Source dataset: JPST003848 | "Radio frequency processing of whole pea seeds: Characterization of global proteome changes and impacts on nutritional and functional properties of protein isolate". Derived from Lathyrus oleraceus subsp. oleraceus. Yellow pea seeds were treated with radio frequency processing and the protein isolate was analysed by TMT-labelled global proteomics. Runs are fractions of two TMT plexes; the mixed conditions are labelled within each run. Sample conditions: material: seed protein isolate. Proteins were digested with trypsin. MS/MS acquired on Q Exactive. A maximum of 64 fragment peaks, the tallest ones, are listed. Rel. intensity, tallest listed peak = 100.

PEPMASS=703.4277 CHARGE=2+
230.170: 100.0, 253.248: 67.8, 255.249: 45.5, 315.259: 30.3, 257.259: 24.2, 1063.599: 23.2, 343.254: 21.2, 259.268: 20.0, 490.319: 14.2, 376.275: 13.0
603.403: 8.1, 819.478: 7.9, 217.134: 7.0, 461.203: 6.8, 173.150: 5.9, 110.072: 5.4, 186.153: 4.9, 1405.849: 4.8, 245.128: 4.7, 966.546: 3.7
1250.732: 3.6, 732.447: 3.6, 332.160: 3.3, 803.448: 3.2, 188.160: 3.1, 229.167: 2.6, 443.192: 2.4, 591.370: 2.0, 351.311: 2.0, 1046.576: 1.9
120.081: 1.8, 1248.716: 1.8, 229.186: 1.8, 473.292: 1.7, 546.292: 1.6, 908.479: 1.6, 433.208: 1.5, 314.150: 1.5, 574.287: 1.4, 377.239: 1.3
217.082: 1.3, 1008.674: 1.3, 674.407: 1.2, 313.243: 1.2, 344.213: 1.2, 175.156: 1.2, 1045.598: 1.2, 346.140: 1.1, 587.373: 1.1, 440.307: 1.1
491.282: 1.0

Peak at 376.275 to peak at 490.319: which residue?
That is a gap of 114.044, so it matches asparagine (N) (residue mass 114.043).

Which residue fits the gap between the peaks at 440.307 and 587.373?
A difference of 147.066 is observed; it matches phenylalanine (F), residue mass 147.068.

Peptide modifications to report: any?
Yes, the peptide is modified: a TMT 6/10/11-plex tag on the N-terminus and a TMT 6/10/11-plex tag on K8.

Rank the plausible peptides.
(+229.16)-IPFSEINK(+229.16)
Estimated confidence: 99%

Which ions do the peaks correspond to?
120.08 -> F immonium | 230.17 -> tag ion | 314.15 -> internal PFS-H2O | 315.26 -> a1+ | 332.16 -> internal PFS | 343.25 -> b1+ | 376.28 -> y1+ | 440.31 -> b2+ | 461.20 -> internal PFSE | 473.29 -> y2-NH3+ | 490.32 -> y2+ | 574.29 -> internal PFSEI | 587.37 -> b3+ | 603.40 -> y3+ | 674.41 -> b4+ | 732.45 -> y4+ | 803.45 -> b5+ | 819.48 -> y5+ | 966.55 -> y6+ | 1046.58 -> y7-NH3+ | 1063.60 -> y7+ | 1405.85 -> precursor+

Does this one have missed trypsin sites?
It has none.